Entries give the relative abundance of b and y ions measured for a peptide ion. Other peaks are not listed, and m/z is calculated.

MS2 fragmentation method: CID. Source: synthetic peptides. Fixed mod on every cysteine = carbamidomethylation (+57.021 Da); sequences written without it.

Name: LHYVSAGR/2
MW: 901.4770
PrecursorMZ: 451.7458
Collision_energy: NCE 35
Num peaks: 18
175.119 1 y1
232.140 1 y2
245.143 1 y5^2
251.150 59 b2
257.145 1 b4^2
303.178 2 y3
336.179 1 b6^2
364.690 1 b7^2
390.210 9 y4
395.204 37 y7^2
414.214 20 b3
489.278 23 y5
513.282 4 b4
600.314 1 b5
652.341 100 y6
671.351 1 b6
728.373 1 b7
789.400 1 y7

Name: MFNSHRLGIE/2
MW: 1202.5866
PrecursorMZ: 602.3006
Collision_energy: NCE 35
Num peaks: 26
261.145 4 y2
279.116 8 b2
294.179 1 y5^2
309.129 1 b5^2
318.166 2 y3
362.709 5 y6^2
387.179 4 b6^2
393.159 6 b3
406.225 5 y7^2
431.250 8 y4
443.721 6 b7^2
463.246 31 y8^2
472.232 37 b8^2
480.191 3 b4
528.774 100 b9^2
536.780 30 y9^2
587.351 32 y5
617.250 8 b5
724.410 24 y6
773.351 21 b6
811.442 25 y7
886.435 10 b7
925.485 35 y8
943.457 9 b8
1056.541 3 b9
1072.553 4 y9

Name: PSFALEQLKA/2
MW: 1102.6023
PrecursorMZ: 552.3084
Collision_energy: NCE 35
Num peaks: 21
185.092 20 b2
218.150 24 y2
294.671 1 y5^2
331.234 12 y3
332.160 24 b3
351.213 1 y6^2
403.198 43 b4
459.293 27 y4
460.266 10 y8^2
503.782 1 y9^2
507.785 9 b9^2
516.282 60 b5
588.335 69 y5
645.324 45 b6
701.419 75 y6
772.456 74 y7
773.383 52 b7
886.467 95 b8
919.525 100 y8
1006.557 45 y9
1014.562 2 b9

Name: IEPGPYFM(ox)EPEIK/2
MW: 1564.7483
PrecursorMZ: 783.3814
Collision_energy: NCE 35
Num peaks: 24
243.134 1 b2
260.197 1 y2
340.187 1 b3
389.239 1 y3
397.208 1 b4
486.292 1 y4
494.261 1 b5
585.281 1 y9^2
613.792 1 y10^2
615.335 1 y5
657.324 1 b6
662.318 100 y11^2
726.839 1 y12^2
762.370 1 y6
804.393 1 b7
909.439 1 y7
951.428 1 b8
1080.471 1 b9
1169.555 1 y9
1177.523 1 b10
1226.576 1 y10
1306.566 1 b11
1323.629 2 y11
1419.650 1 b12

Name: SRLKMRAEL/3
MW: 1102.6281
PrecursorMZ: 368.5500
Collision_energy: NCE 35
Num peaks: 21
132.102 7 y1
179.116 1 b3^2
243.163 3 b4^2
244.140 7 b2
261.145 1 y2
308.684 3 b5^2
310.165 3 y5^2
332.182 1 y3
357.224 13 b3
374.213 3 y6^2
386.734 5 b6^2
422.253 8 b7^2
430.755 3 y7^2
485.319 8 b4
486.774 100 b8^2
488.283 8 y4
616.360 1 b5
619.323 9 y5
747.418 1 y6
843.498 1 b7
860.502 1 y7

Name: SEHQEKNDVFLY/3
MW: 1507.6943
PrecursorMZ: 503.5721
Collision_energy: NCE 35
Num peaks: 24
177.574 1 b3^2
182.081 10 y1
217.082 1 b2
295.165 3 y2
306.125 1 b5^2
354.141 1 b3
427.194 1 b7^2
442.234 1 y3
482.199 1 b4
484.707 1 b8^2
534.241 3 b9^2
541.302 1 y4
607.775 18 b10^2
611.242 1 b5
646.817 1 y10^2
664.318 100 b11^2
711.338 1 y11^2
739.337 1 b6
770.372 1 y6
853.380 1 b7
898.467 1 y7
968.407 1 b8
1067.475 1 b9
1214.544 1 b10

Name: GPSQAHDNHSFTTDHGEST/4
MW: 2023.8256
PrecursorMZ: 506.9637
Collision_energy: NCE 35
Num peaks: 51
155.081 2 b2
207.098 1 y2
242.114 1 b3
265.614 1 y5^2
289.638 1 b6^2
315.470 1 b9^3
323.127 1 y6^2
336.140 1 y3
347.151 1 b7^2
370.172 1 b4
373.651 1 y7^2
393.504 3 b11^3
424.175 2 y8^2
427.187 3 b12^3
441.209 1 b5
472.702 9 b9^2
483.196 1 y13^3
497.709 2 y9^2
516.218 2 b10^2
528.882 1 y14^3
530.221 1 y5
541.225 1 y10^2
544.898 2 b15^3
552.561 1 y15^3
563.905 3 b16^3
589.752 2 b11^2
595.247 1 y16^3
606.919 47 b17^3
624.258 16 y17^3
635.930 100 b18^3
640.276 1 b12^2
645.247 1 y6
656.609 1 y18^3
666.776 1 y12^2
690.800 1 b13^2
693.295 2 b7
724.290 1 y13^2
746.295 1 y7
748.313 1 b14^2
792.819 1 y14^2
807.338 1 b8
816.843 1 b15^2
828.338 1 y15^2
845.354 1 b16^2
847.343 2 y8
892.367 1 y16^2
909.875 1 b17^2
944.397 1 b9
984.409 1 y18^2
994.411 1 y9
1081.443 1 y10

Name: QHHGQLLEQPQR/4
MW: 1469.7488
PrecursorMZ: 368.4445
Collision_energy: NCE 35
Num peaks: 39
135.066 1 b3^3
152.092 1 y2^2
154.073 1 b4^3
175.119 5 y1
200.619 47 y3^2
202.095 1 b3^2
230.606 1 b4^2
234.454 1 b6^3
264.648 2 y4^2
266.125 2 b2
272.149 4 b7^3
303.178 8 y2
315.163 7 b8^3
329.169 1 y5^2
351.178 23 b6^2
357.849 100 b9^3
390.200 2 b10^3
400.230 95 y3
402.551 4 y10^3
403.184 1 b3
407.720 19 b7^2
432.886 2 b11^3
442.253 2 y7^2
448.237 2 y11^3
460.205 3 b4
472.241 50 b8^2
506.283 1 y8^2
528.289 17 y4
536.270 45 b9^2
584.797 1 b10^2
588.264 1 b5
603.323 1 y10^2
648.826 1 b11^2
657.331 1 y5
671.852 1 y11^2
701.348 1 b6
770.416 1 y6
814.432 1 b7
943.474 1 b8

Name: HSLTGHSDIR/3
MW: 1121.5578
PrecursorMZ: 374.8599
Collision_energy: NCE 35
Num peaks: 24
113.053 1 b2^2
175.119 10 y1
202.119 1 y3^2
225.098 15 b2
248.629 1 b5^2
288.203 62 y2
314.164 20 y5^2
317.159 67 b6^2
338.182 10 b3
342.675 13 y6^2
360.675 25 b7^2
393.199 11 y7^2
403.230 17 y3
418.188 46 b8^2
439.230 9 b4
449.741 89 y8^2
490.262 100 y4
493.257 88 y9^2
496.251 32 b5
627.321 3 y5
633.310 1 b6
684.342 3 y6
785.390 2 y7
835.369 1 b8